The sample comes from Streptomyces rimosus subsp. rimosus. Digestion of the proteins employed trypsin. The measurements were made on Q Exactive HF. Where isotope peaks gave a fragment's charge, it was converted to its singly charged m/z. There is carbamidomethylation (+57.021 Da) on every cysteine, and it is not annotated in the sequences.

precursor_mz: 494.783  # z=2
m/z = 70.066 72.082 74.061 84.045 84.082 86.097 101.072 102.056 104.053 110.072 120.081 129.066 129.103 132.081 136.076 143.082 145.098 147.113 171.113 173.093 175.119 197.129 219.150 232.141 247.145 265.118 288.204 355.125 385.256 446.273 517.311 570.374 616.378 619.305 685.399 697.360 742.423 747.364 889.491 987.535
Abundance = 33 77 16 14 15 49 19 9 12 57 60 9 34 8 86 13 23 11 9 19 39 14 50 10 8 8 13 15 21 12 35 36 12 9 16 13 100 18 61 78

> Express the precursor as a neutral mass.
Result 987.551 Da; calc: (m/z − 1.00728) × 2.

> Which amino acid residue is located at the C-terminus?
Arginine, symbol R.

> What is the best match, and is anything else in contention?
VFGDGKPLR
Probability: 0.99
Other possibilities: none in contention

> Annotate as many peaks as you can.
- y7, 742.423
- immonium V, 72.082
- y8, 889.491
- immonium F, 120.081
- a2, 219.150
- immonium L/I, 86.097
- y1, 175.119
- y5, 570.374
- immonium P, 70.066
- y3, 385.256
- y6, 685.399
- immonium K-NH3, 84.082
- y2, 288.204
- b2, 247.145

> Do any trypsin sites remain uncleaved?
None.

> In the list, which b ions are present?
b2.

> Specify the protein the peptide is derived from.
Neutral metalloproteinase (SRIMR7_42470, A0ABY3ZET9), residues 420 to 428.